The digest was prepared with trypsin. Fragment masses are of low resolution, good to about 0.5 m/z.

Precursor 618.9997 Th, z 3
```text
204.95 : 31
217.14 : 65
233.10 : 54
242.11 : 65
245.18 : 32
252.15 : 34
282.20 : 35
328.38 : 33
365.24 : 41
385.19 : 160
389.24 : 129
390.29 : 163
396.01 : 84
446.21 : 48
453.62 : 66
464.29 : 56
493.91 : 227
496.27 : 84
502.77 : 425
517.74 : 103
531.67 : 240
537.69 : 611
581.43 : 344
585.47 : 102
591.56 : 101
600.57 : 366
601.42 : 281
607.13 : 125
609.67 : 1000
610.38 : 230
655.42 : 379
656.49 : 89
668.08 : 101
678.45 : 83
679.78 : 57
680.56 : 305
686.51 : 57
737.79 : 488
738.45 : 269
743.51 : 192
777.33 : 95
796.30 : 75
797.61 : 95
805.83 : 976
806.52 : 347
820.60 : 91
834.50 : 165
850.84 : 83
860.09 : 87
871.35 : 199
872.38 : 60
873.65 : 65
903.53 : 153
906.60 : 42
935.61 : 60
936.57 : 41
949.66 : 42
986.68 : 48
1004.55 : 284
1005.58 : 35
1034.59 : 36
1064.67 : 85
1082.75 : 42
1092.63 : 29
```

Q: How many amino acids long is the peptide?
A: Residues: 16.

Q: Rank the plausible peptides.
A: LMK(+8.01)DLPNEDK(+8.01)PAFGQK(+8.01) - very high

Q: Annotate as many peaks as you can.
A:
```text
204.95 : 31 unassigned
217.14 : 65 a2
233.10 : 54 unassigned
242.11 : 65 unassigned
245.18 : 32 b2
252.15 : 34 unassigned
282.20 : 35 unassigned
328.38 : 33 y6^2
365.24 : 41 unassigned
385.19 : 160 unassigned
389.24 : 129 unassigned
390.29 : 163 unassigned
396.01 : 84 unassigned
446.21 : 48 unassigned
453.62 : 66 unassigned
464.29 : 56 unassigned
493.91 : 227 unassigned
496.27 : 84 b4
502.77 : 425 unassigned
517.74 : 103 unassigned
531.67 : 240 unassigned
537.69 : 611 y14^3
581.43 : 344 y15^3
585.47 : 102 unassigned
591.56 : 101 unassigned
600.57 : 366 b10^2
601.42 : 281 unassigned
607.13 : 125 unassigned
609.67 : 1000 unassigned
610.38 : 230 unassigned
655.42 : 379 y6
656.49 : 89 y6 13C
668.08 : 101 unassigned
678.45 : 83 a6
679.78 : 57 unassigned
680.56 : 305 y12^2
686.51 : 57 unassigned
737.79 : 488 y13^2
738.45 : 269 unassigned
743.51 : 192 unassigned
777.33 : 95 unassigned
796.30 : 75 unassigned
797.61 : 95 unassigned
805.83 : 976 y14^2
806.52 : 347 unassigned
820.60 : 91 b7
834.50 : 165 unassigned
850.84 : 83 b15^2
860.09 : 87 unassigned
871.35 : 199 y15^2
872.38 : 60 unassigned
873.65 : 65 unassigned
903.53 : 153 unassigned
906.60 : 42 y8
935.61 : 60 unassigned
936.57 : 41 unassigned
949.66 : 42 b8
986.68 : 48 unassigned
1004.55 : 284 unassigned
1005.58 : 35 unassigned
1034.59 : 36 unassigned
1064.67 : 85 b9
1082.75 : 42 unassigned
1092.63 : 29 unassigned
```

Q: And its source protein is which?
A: Phenylalanine--tRNA ligase alpha subunit (pheS, A6QG39), residues 47 to 62.

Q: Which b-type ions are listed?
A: b2, b4, b7, b8, b9, b10 and b15.